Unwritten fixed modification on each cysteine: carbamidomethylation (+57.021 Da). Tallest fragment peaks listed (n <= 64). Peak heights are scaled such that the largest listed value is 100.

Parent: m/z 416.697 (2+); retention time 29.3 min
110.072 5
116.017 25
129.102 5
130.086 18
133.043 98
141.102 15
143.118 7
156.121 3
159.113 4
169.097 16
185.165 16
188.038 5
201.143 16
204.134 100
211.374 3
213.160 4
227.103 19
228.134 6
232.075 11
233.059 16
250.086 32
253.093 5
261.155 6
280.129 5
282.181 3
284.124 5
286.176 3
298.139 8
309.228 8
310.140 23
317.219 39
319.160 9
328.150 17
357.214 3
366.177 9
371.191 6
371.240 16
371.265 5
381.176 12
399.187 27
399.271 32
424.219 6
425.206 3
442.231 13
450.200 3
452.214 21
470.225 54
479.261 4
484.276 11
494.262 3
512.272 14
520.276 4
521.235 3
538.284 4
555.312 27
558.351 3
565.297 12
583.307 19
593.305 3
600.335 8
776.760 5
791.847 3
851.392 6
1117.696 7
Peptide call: APETALCA
Certainty: very high
Modified residues: only the fixed ones; Molecular formula: C34H57N9O13S; Calculated monoisotopic mass: 831.3797 Da; Explained intensity: 48%; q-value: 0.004; Protein match: Apamin (P01500); Position in protein: 32-39; Protein's organism: Apis mellifera
Annotation:
133.043	imm C(cam)
141.102	a2
169.097	b2
232.075	y2-H2O
250.086	y2
280.129	b3-H2O
286.176	internal-TAL
298.139	b3
310.140	internal-PET-H2O
328.150	internal-PET
371.191	a4
381.176	b4-H2O
399.187	b4
442.231	a5
452.214	b5-H2O
470.225	b5
512.272	internal-PETAL
555.312	a6
565.297	b6-H2O
583.307	b6

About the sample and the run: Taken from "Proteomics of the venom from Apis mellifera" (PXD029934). The sample under study is from Apis mellifera. The sample: material: crude venom. Proteins were subjected to digestion with trypsin. Instrument: Q Exactive HF-X.